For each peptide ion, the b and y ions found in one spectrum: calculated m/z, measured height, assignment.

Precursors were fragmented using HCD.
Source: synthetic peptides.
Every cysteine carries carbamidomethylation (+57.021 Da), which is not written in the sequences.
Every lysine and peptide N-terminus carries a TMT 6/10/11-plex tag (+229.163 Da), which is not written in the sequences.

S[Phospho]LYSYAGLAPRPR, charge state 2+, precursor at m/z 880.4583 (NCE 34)
[175.119 300] <y1>
[272.172 999] <y2>
[397.169 529] <b1>
[525.326 460] <y4>
[596.363 260] <y5>
[625.836 100] <y11^2>
[682.378 290] <y12^2>
[766.468 330] <y7>
[837.505 390] <y8>
[1000.569 210] <y9>
[1087.601 340] <y10>
[1250.664 280] <y11>
[1363.748 180] <y12>

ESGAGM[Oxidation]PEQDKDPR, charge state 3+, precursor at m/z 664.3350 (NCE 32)
[175.119 20] <y1>
[272.172 719] <y2>
[359.213 10] <b1>
[631.325 10] <b5>
[778.360 20] <b6>
[860.417 999] <b12^2>
[1247.541 10] <b10>

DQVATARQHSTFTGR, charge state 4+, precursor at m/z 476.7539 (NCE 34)
[175.119 119] <y1>
[232.140 59] <y2>
[291.156 24] <y5^2>
[333.188 238] <y3>
[334.672 12] <y6^2>
[345.197 119] <b1>
[403.201 24] <y7^2>
[412.893 119] <b9^3>
[421.218 24] <y11^3>
[441.904 131] <b10^3>
[444.897 24] <y12^3>
[473.256 999] <b2>
[475.586 36] <b11^3>
[480.257 416] <y4>
[486.277 131] <b7^2>
[545.281 24] <y9^2>
[550.307 392] <b8^2>
[572.324 357] <b3>
[580.800 166] <y10^2>
[581.304 428] <y5>
[618.836 392] <b9^2>
[631.323 714] <y11^2>
[643.361 83] <b4>
[662.352 48] <b10^2>
[666.842 690] <y12^2>
[668.336 178] <y6>
[712.876 24] <b11^2>
[716.376 36] <y13^2>

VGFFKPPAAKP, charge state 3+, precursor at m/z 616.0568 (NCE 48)
[116.071 40] <y1>
[329.239 619] <b1>
[386.260 999] <b2>
[405.258 50] <y6^2>
[473.328 440] <y2>
[519.331 420] <b5^2>
[533.328 849] <b3>
[544.366 280] <y3>
[567.857 60] <b6^2>
[583.887 60] <y7^2>
[615.403 330] <y4>
[651.902 130] <b8^2>
[680.397 500] <b4>
[687.421 50] <b9^2>
[712.456 639] <y5>
[809.508 659] <y6>
[1037.655 70] <b5>

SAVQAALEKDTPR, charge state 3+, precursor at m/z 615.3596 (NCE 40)
[175.119 220] <y1>
[272.172 139] <y2>
[317.202 130] <b1>
[373.219 448] <y3>
[388.239 233] <b2>
[423.256 58] <y5^2>
[487.308 296] <b3>
[487.777 13] <y6^2>
[488.246 22] <y4>
[544.319 18] <y7^2>
[579.838 27] <y8^2>
[615.356 999] <y9^2>
[678.916 40] <b9^2>
[679.385 67] <y10^2>
[686.403 175] <b5>
[728.920 31] <y11^2>
[736.430 340] <b10^2>
[757.441 175] <b6>
[764.438 54] <y12^2>
[786.953 40] <b11^2>
[835.480 81] <b12^2>
[870.525 67] <b7>
[974.547 45] <y6>
[999.567 67] <b8>
[1087.631 49] <y7>
[1158.668 63] <y8>
[1229.705 67] <y9>
[1357.764 54] <y10>